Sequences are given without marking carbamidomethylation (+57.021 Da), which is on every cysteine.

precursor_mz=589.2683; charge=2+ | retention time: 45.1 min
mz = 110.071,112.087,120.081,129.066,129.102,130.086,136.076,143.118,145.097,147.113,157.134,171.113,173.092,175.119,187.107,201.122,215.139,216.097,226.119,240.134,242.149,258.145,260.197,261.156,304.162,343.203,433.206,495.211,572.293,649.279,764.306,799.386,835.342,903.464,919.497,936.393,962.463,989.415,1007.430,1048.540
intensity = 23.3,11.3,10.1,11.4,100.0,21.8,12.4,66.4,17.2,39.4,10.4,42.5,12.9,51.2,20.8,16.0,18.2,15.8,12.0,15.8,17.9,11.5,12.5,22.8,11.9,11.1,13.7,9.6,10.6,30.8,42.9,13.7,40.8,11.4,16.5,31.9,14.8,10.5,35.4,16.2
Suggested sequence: GIATADTDEER (prob. 99%)
Modifications: none
Calculated monoisotopic mass: 1176.5259 Da
Explained intensity: 49%
Cleavages seen: 8 of 10
From protein: Caspase-12 (Casp12, O08736)
Protein positions: 313-323
Organism: Mus musculus
Observed mass: 1176.522 Da
Order not fixed by the main ion series: G1-I2, T7-D8
Annotated peaks: {"immonium R-NH3": 112.087, "a2+": 143.118, "internal AT-CO": 145.097, "b2+": 171.113, "internal AT": 173.092, "y1+": 175.119, "b3+": 242.149, "y2+": 304.162, "y3+": 433.206, "y9-H2O++": 495.211, "y5+": 649.279, "y6+": 764.306, "y7+": 835.342, "y8+": 936.393, "y9-H2O+": 989.415, "y9+": 1007.430}

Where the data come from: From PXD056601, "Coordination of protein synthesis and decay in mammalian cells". Sample from Mus musculus. The proteins had been digested by trypsin. Instrument = Orbitrap Exploris 480; fragmentation = HCD.